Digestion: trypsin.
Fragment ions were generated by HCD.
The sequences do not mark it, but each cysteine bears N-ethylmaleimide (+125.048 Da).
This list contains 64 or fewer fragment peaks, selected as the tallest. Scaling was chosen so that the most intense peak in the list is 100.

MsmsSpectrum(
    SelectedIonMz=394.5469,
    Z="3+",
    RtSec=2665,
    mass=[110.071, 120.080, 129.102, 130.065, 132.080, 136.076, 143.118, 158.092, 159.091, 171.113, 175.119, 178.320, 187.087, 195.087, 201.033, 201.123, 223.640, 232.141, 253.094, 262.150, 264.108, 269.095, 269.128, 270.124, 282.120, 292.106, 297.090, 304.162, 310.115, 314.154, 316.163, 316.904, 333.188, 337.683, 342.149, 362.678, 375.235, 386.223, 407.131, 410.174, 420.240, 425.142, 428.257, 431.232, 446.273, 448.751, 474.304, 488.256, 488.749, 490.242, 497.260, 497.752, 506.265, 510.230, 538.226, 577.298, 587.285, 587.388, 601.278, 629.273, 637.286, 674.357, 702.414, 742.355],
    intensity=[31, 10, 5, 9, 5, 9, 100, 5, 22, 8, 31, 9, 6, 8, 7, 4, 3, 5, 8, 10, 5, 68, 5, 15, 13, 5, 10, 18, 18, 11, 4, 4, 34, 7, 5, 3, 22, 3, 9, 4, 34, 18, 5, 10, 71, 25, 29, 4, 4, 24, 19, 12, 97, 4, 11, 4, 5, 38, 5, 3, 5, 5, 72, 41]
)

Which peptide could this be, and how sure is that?
#1 GLDGHDIVLSR 0.99

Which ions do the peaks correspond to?
a(2) 143.118
y(9)^2 506.265
y(6) 702.414
y(5) 587.388
y(7)^2 420.240
y(1) 175.119
immonium H 110.071
y(4) 474.304
y(8)^2 448.751
y(3) 375.235
y(9)-H2O^2 497.260
int DGH 310.115
int DGHD 425.142
y(9)-NH3^2 497.752
y(2) 262.150
int GH 195.087
int HD 253.094
b(2) 171.113
y(1)-NH3 158.092
int LS 201.123

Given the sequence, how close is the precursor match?
-1.0 ppm, based on a calculated m/z of 394.5473.